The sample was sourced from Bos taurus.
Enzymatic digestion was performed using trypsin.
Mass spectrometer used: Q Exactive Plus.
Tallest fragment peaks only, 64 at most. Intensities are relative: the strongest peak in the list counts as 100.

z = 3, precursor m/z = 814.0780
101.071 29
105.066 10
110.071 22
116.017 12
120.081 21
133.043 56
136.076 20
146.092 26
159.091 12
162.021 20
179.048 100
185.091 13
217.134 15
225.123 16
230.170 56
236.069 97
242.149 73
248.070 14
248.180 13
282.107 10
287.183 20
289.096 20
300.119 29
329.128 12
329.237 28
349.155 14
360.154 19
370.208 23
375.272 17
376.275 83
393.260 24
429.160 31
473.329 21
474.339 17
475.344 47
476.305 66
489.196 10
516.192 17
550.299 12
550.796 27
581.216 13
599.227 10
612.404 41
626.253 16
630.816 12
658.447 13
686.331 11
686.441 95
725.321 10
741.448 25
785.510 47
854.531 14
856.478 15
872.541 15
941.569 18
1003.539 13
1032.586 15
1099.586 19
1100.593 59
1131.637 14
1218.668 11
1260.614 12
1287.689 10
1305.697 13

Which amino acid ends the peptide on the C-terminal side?
C = cysteine.

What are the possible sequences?
#1 [+229.1629]-VFPLVSC[+57.0215]VSSPSDESTVALGC[+57.0215], probable

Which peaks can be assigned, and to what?
- y1, 179.048
- y2, 236.069
- b4, 686.441
- internal ALG, 242.149
- b2, 476.305
- imm C(cam), 133.043
- tag ion, 230.170
- b5, 785.510
- internal PSDE, 429.160
- internal PSD, 300.119
- b1, 329.237
- imm F, 120.081
- internal PSDES, 516.192
- b6, 872.541
- b8, 1131.637
- b6-H2O, 854.531
- y3, 349.155
- b10, 1305.697
- a4, 658.447
- b9, 1218.668
- internal PSD-H2O, 282.107
- b10-H2O, 1287.689

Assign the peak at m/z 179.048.
m/z 179.048 is due to y1, that is, the last residue (C), charge 1+.

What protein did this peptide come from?
Ig mu chain C region (A0A3Q1M032), residues 53 to 73 (other genes whose proteins hold it: 1).

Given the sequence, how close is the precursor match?
We calculate m/z 814.0694, so the error is +10.5 ppm.

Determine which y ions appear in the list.
y1, y2 and y3.